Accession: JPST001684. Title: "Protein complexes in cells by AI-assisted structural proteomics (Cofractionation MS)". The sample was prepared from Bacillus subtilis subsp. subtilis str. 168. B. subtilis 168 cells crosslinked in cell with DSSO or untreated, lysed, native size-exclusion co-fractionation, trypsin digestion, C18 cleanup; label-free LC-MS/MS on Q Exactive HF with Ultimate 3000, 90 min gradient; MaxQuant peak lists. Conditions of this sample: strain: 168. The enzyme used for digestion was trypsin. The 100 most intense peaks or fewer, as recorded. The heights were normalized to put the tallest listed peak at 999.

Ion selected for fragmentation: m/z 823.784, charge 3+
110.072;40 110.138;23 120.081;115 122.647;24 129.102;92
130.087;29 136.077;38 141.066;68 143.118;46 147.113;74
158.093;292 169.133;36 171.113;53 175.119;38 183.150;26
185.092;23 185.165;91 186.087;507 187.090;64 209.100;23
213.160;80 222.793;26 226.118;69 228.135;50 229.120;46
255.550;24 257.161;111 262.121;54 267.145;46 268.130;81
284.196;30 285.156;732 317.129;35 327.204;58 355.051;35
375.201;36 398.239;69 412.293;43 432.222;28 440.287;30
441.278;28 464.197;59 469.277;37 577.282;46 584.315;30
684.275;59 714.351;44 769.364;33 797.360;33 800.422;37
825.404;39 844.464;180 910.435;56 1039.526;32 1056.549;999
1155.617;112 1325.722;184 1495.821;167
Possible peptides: {"NAVLAMNFIGIGLVPDGGGHYLLK": "90%"}
PTMs: none
Calculated monoisotopic mass: 2468.3250 Da
Explained intensity: 82%
Backbone bonds with an ion: 10 of 23
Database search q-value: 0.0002
Species: Bacillus subtilis
Measured neutral mass: 2468.330 Da
Interpreted peaks:
y10: 1056.55
b3: 285.16
b2: 186.09
a2: 158.09
y13: 1325.72
y8: 844.46
y15: 1495.82
imm(F): 120.08
y11: 1155.62
a3: 257.16
y1-H2O: 129.10
int VL-CO: 185.17
b3-NH3: 268.13
int VL: 213.16
y1: 147.11
b4: 398.24
b2+i: 187.09
int AMNF: 464.20
int NF: 262.12
int AV: 171.11
int GIG: 228.14
int AV-CO: 143.12
b3-H2O: 267.15
imm(H): 110.07
imm(Y): 136.08
b5: 469.28
int NFI: 375.20
int AMN: 317.13
y10-NH3: 1039.53
int AVL: 284.20
y1-NH3: 130.09
int NFIG: 432.22